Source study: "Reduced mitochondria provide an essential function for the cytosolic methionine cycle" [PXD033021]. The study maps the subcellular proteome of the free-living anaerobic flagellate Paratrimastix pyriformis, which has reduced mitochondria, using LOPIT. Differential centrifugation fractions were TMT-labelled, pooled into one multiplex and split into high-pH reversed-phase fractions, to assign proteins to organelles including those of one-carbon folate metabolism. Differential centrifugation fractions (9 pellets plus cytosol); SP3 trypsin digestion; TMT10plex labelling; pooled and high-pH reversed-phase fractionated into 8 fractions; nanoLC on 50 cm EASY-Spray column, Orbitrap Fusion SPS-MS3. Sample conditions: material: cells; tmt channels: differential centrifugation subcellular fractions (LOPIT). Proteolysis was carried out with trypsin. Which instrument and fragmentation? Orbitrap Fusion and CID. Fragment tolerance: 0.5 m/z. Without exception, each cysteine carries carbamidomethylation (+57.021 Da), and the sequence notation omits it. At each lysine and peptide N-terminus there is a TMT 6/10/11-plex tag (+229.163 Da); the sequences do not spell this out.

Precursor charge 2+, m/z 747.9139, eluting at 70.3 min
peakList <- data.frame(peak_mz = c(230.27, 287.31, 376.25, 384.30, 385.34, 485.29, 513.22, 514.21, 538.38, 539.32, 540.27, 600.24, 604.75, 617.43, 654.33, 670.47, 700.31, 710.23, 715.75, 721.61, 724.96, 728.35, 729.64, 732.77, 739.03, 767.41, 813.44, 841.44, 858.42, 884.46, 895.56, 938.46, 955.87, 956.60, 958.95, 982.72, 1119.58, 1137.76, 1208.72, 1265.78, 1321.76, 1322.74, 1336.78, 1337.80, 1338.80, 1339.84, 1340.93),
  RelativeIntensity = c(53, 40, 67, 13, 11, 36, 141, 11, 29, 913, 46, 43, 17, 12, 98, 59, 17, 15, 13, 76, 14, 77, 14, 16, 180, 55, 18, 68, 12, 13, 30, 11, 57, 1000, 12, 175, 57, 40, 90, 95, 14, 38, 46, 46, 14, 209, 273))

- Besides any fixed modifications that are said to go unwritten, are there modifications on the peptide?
  No, none.

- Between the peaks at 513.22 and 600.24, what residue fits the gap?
  gap=87.02; residue=serine (S); residue mass=87.03

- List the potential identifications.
  GPESQIDYK (99%)

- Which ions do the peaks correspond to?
  - y1, 376.25
- y2, 539.32
- y3, 654.33
- y4, 767.41
- y5, 895.56
- y8, 1208.72
- b1, 287.31
- b3, 513.22
- b4, 600.24
- b5, 728.35
- b6, 841.44
- b7, 956.60
- b8, 1119.58
- b7-H2O, 938.46
- a3, 485.29
- p-H2O(2+), 739.03
- b3+i, 514.21
- y2+i, 540.27